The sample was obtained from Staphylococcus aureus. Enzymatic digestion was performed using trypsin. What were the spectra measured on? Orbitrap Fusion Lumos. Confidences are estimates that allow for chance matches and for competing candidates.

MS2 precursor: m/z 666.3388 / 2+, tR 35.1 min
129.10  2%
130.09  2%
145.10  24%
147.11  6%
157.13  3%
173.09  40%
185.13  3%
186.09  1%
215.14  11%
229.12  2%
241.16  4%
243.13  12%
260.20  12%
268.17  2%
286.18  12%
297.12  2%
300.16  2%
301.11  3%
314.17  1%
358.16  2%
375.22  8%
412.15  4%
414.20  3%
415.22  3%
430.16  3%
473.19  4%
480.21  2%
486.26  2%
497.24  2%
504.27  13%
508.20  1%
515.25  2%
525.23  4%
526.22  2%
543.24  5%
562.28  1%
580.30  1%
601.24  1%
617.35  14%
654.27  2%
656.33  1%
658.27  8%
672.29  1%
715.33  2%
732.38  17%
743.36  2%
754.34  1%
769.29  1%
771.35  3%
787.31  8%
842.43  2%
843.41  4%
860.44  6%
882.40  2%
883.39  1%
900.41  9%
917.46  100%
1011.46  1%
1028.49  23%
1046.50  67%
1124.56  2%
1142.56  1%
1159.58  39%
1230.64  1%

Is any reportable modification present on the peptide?
No reportable modification.

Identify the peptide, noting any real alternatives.
TALEGQDIEDIK
Confidence: 99%

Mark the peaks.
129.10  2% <y1-H2O>
130.09  2% <y1-NH3>
145.10  24% <a2>
147.11  6% <y1>
157.13  3% <internal AL-CO>
173.09  40% <b2>
185.13  3% <internal AL>
186.09  1% <internal GQ>
215.14  11% <internal LE-CO>
229.12  2% <internal DI>
241.16  4% <n/a>
243.13  12% <internal LE>
260.20  12% <y2>
268.17  2% <b3-H2O>
286.18  12% <b3>
297.12  2% <n/a>
300.16  2% <internal LEG>
301.11  3% <internal GQD>
314.17  1% <internal ALE>
358.16  2% <internal DIE>
375.22  8% <y3>
412.15  4% <n/a>
414.20  3% <internal GQDI>
415.22  3% <b4>
430.16  3% <internal EGQD>
473.19  4% <internal DIED>
480.21  2% <n/a>
486.26  2% <y4-H2O>
497.24  2% <n/a>
504.27  13% <y4>
508.20  1% <n/a>
515.25  2% <n/a>
525.23  4% <n/a>
526.22  2% <n/a>
543.24  5% <n/a>
562.28  1% <n/a>
580.30  1% <y10²⁺>
601.24  1% <n/a>
617.35  14% <y5>
654.27  2% <n/a>
656.33  1% <n/a>
658.27  8% <n/a>
672.29  1% <n/a>
715.33  2% <b7>
732.38  17% <y6>
743.36  2% <n/a>
754.34  1% <n/a>
769.29  1% <n/a>
771.35  3% <n/a>
787.31  8% <n/a>
842.43  2% <y7-H2O>
843.41  4% <y7-NH3>
860.44  6% <y7>
882.40  2% <n/a>
883.39  1% <n/a>
900.41  9% <n/a>
917.46  100% <y8>
1011.46  1% <n/a>
1028.49  23% <y9-H2O>
1046.50  67% <y9>
1124.56  2% <n/a>
1142.56  1% <y10-NH3>
1159.58  39% <y10>
1230.64  1% <n/a>